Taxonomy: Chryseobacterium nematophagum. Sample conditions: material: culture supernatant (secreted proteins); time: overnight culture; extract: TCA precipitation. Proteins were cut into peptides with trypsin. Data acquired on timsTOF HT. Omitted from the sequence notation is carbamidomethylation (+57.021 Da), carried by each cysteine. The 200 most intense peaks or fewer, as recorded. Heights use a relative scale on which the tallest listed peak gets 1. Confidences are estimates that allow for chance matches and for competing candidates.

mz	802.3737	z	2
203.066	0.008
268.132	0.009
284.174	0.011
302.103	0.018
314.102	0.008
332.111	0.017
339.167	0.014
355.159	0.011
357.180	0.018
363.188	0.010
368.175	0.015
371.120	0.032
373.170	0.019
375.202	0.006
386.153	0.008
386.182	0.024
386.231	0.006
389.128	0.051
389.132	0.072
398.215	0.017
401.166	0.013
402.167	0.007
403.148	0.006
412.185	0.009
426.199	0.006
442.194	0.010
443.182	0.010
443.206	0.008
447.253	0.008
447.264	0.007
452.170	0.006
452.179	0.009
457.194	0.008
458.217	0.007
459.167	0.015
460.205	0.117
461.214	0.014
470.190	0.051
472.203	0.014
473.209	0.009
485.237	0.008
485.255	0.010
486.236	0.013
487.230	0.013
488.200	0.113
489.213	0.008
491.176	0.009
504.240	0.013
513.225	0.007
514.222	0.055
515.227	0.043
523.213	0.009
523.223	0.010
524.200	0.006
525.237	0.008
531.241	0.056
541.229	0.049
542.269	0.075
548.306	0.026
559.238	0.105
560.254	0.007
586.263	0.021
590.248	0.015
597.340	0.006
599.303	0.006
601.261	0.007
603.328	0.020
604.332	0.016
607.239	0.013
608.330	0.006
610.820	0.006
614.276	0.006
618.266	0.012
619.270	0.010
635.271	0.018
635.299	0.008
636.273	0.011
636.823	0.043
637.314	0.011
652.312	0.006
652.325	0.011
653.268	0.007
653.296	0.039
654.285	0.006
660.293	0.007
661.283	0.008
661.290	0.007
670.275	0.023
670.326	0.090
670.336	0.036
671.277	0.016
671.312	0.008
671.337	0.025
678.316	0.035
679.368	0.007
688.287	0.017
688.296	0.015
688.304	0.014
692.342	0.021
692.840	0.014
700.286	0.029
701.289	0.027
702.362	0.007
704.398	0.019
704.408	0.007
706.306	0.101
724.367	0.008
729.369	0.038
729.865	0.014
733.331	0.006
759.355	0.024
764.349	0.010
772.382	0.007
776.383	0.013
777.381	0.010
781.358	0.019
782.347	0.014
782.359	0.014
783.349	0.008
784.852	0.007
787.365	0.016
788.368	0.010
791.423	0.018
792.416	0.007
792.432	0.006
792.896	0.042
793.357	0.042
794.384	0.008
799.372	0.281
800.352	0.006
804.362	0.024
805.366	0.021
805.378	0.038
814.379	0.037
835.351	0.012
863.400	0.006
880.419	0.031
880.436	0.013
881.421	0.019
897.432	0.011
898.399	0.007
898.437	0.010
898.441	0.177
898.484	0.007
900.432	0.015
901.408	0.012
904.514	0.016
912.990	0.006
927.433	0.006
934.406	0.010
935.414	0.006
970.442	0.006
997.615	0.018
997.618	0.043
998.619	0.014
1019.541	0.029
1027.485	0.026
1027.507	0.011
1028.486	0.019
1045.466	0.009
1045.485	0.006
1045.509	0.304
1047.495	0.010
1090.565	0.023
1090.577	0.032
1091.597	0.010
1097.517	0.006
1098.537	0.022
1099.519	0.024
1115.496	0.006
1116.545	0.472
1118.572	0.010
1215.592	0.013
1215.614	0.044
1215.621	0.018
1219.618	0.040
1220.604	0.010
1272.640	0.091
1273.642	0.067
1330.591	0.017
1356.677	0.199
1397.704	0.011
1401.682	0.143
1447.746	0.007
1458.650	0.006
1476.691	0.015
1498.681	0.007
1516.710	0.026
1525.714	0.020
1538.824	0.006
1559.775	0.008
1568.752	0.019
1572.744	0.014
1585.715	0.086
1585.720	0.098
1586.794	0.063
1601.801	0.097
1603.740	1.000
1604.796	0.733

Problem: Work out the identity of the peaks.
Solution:
- y2, 284.174
- y3, 398.215
- y5, 542.269
- y6, 670.326
- y7, 799.372
- y8, 898.441
- y9, 1045.509
- y10, 1116.545
- y11, 1215.614
- y12, 1272.640
- y12^2, 636.823
- y13, 1401.682
- y14, 1516.710
- b2, 203.066
- b3, 332.111
- b4, 389.132
- b5, 488.200
- b6, 559.238
- b7, 706.306
- b8, 805.378
- y6-18, 652.325
- y7-18, 781.358
- y7-17, 782.347
- y8-18, 880.436
- y9-18, 1027.507
- y10-18, 1098.537
- y10-17, 1099.519
- y11-18^2, 599.303
- y13-18^2, 692.342
- b3-18, 314.102
- b4-18, 371.120
- b5-18, 470.190
- b6-18, 541.229
- b7-18, 688.296
- b8-18, 787.365
- a5, 460.205
- a6, 531.241
- a7, 678.316
- a8, 777.381
- prec, 1603.740
- int(VEQ-18), 339.167
- int(VEQ), 357.180
- int(GVAF), 375.202
- int(DEGV), 401.166
- int(DEGV) iso1, 402.167
- y13-18^2 iso1, 692.840
- y7-18 iso1, 782.359
- y7-17 iso1, 783.349
- b8-18 iso1, 788.368
- y12 iso1, 1273.642

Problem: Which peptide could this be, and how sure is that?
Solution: SDEGVAFVEQGSNHK
Estimated confidence: 99%

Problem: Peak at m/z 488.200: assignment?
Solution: That's b5 at m/z 488.200, in other words the first 5 residues (SDEGV), charge 1+.